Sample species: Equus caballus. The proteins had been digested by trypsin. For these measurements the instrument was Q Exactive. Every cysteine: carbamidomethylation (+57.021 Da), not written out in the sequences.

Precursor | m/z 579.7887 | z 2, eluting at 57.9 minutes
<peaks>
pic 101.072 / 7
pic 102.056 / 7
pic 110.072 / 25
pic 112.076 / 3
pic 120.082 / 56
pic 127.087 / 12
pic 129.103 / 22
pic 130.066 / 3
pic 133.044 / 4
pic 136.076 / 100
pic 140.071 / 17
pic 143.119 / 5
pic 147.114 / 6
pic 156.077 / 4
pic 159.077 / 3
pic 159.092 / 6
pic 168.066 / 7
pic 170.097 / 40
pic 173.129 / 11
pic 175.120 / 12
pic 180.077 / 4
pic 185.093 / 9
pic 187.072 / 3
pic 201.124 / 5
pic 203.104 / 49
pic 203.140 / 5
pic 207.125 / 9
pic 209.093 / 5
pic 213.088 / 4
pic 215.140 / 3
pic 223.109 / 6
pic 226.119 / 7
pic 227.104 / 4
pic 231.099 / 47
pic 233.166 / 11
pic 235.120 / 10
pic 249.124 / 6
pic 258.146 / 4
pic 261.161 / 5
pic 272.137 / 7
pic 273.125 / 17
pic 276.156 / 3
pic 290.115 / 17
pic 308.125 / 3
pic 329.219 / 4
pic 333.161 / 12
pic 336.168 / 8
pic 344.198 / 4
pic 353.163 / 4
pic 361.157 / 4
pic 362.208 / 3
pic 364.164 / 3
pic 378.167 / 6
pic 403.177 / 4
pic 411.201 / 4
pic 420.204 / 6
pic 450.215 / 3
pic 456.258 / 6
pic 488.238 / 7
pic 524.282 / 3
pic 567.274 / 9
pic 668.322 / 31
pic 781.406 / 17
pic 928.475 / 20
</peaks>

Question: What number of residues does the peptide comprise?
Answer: Number of residues: 9.

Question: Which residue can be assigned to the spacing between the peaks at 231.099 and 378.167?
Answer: Delta = 147.068; match: phenylalanine (F) (residue mass 147.068).

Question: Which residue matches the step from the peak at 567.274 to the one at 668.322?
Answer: That is a gap of 101.048, so it matches threonine (T) (residue mass 101.048).

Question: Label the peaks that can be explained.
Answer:
175.120	y1 +R
420.204	y3 +MN
567.274	y4 +F
668.322	y5 +T
781.406	y6 +L
928.475	y7 +F
231.099	b2 +TE
378.167	b3 +F
272.137	y2-NH3
403.177	y3-NH3
213.088	b2-H2O
203.104	a2
344.198	internal FLT-H2O
362.208	internal FLT
102.056	E immonium
120.082	F immonium

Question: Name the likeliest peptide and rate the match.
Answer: {"TEFLTFMNR": "99%"}

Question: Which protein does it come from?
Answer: Protein S100 (S100A11, F7BND9), residues 37 to 45.

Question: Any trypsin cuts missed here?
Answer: None were missed.

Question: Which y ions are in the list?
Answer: y1, y3, y4, y5, y6 and y7.